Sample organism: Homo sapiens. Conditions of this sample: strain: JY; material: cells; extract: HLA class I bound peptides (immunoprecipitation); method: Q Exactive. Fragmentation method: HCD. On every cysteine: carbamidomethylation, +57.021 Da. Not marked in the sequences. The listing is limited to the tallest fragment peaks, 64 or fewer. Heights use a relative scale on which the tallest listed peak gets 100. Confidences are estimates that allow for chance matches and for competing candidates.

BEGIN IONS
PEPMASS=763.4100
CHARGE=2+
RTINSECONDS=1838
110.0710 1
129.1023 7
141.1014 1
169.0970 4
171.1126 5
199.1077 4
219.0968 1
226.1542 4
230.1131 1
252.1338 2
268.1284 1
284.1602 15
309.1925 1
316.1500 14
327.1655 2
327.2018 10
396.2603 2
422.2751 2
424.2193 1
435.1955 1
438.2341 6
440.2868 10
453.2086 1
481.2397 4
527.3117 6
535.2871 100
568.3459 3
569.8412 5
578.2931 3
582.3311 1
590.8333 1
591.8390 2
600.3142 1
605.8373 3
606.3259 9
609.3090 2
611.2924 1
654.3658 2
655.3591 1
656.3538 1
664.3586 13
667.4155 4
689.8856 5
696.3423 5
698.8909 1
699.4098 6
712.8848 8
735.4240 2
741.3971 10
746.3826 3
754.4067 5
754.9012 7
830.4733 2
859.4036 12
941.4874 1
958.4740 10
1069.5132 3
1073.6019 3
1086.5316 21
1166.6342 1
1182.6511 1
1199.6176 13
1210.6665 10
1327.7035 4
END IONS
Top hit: TPKIQVYSRHPAE
Reliability: secure, 99%
Mods: none | Chemical formula: C68H108N20O20 | Monoisotopic mass: 1524.8049 Da | Share of listed intensity explained: 49% | Bond coverage: 12 of 12 | Taxon: Homo sapiens | Measured neutral mass: 1524.805 Da | Order not shown by the fragments: none
Fragment annotation: 219.0968 is y(2) +AE | 316.1500 is y(3) +P | 453.2086 is y(4) +H | 609.3090 is y(5) +R | 696.3423 is y(6) +S | 859.4036 is y(7) +Y | 958.4740 is y(8) +V | 1086.5316 is y(9) +Q | 1199.6176 is y(10) +I | 600.3142 is y(10)++ | 1327.7035 is y(11) +K | 664.3586 is y(11)++ | 712.8848 is y(12)++ +P | 199.1077 is b(2) +TP | 327.2018 is b(3) +K | 440.2868 is b(4) +I | 568.3459 is b(5) +Q | 667.4155 is b(6) +V | 830.4733 is b(7) +Y | 1073.6019 is b(9) +SR | 1210.6665 is b(10) +H | 605.8373 is b(10)++ | 654.3658 is b(11)++ +P | 689.8856 is b(12)++ +A | 435.1955 is y(4)-H2O | 1069.5132 is y(9)-NH3 | 655.3591 is y(11)-H2O++ | 309.1925 is b(3)-H2O | 422.2751 is b(4)-H2O | 171.1126 is a(2) | 754.4067 is parent-H2O++ | 754.9012 is parent-NH3++ | 141.1014 is int. PA-CO | 169.0970 is int. PA | 226.1542 is int. PK | 110.0710 is H immonium